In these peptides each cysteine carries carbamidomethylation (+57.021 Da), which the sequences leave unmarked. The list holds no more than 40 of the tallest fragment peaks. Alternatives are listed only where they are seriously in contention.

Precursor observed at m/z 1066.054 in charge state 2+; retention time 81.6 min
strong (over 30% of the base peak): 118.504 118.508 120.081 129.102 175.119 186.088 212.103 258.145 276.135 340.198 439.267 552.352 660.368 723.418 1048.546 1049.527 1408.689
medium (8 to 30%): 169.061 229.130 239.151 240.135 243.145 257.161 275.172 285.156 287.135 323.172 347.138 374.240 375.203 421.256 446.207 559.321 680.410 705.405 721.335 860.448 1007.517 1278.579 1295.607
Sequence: ANVPNKVIQCFAETGQVQK (0.99)
Mods: only the fixed ones; Monoisotopic mass: 2130.0892 Da; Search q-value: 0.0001; Observed mass: 2130.093 Da
Fragment matches: 275.17: y2, 374.24: y3, 559.32: y5, 660.37: y6, 860.45: y8, 1007.52: y9, 1295.61: y11, 1408.69: y12, 186.09: b2, 285.16: b3, 723.42: b7, 129.10: y1-H2O, 258.15: y2-NH3, 1278.58: y11-NH3, 169.06: b2-NH3, 705.41: b7-H2O, 257.16: a3, 287.14: int(TGQ), 340.20: int(PNK), 439.27: int(VPNK), 552.35: int(PNKVI), 680.41: int(PNKVIQ), 120.08: F immonium

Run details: Origin (species): Mus musculus. Recorded for this sample: strain: C57BL/6J; material: isolated lung alveolar type 2 cells; genotype: Sftpc I73T knock-in with Emc3 deletion in AT2 cells (I73T/CreERT;Emc3 flox/flox). The proteins had been digested by trypsin. Acquisition details: instrument Q Exactive HF, fragmentation HCD.